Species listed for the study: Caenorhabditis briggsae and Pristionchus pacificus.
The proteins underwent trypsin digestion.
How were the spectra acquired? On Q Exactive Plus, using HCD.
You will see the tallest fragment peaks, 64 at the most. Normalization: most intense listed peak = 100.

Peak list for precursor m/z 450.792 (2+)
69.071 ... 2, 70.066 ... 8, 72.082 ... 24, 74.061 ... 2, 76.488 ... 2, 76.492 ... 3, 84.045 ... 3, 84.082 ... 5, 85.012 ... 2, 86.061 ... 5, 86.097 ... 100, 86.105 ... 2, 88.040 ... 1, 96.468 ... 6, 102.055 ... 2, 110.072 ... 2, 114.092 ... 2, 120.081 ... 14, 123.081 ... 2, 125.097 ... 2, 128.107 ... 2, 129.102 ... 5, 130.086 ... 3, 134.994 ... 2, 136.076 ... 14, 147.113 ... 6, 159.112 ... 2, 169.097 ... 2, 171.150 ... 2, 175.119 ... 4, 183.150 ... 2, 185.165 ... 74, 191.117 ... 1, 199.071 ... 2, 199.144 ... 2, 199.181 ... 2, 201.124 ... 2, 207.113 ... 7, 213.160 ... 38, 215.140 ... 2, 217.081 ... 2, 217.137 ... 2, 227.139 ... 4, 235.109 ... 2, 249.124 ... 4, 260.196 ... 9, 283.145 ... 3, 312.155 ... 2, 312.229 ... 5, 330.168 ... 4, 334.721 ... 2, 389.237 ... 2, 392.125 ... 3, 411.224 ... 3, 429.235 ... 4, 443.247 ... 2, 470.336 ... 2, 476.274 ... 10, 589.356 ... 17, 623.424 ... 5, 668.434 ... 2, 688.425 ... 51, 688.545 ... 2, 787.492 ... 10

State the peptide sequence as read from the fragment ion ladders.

Given a precursor m/z of 450.792 and a charge of 2+, the neutral mass equals 899.569 Da.

y series, C-terminal residue first, counted from water plus a proton (19.018):
y1 147.113: +128.095 = K
y2 260.196: +113.083 = L/I
y3 389.237: +129.041 = E
y4 476.274: +87.037 = S
y5 589.356: +113.082 = L/I
y6 688.425: +99.069 = V
y7 787.492: +99.067 = V
From the final y ion to the full peptide (MH+): 113.08 = L/I

b ladder, starting at 1.007 for a proton, read from the N-terminus:
b2 213.160: +212.153 = a gap (could be L/I + V, in either order)
b3 312.229: +99.069 = V

It matches IVVLSELK, which is 899.569 Da by calculation. These steps cannot tell L from I.

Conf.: 99%
Annotated peaks:
86.10 → immonium L/I
185.17 → a2
688.43 → y6
213.16 → b2
72.08 → immonium V
589.36 → y5
787.49 → y7
476.27 → y4
260.20 → y2
147.11 → y1
84.08 → immonium K-NH3
129.10 → y1-H2O
312.23 → b3
429.24 → int(VLSE)
330.17 → int(LSE)
84.05 → immonium E-H2O
130.09 → y1-NH3
102.06 → immonium E
199.14 → int(VV)
389.24 → y3
443.25 → int(LSEL)
199.07 → int(SE-H2O)
312.16 → int(LSE-H2O)
171.15 → int(VV-CO)
201.12 → int(LS)
217.08 → int(SE)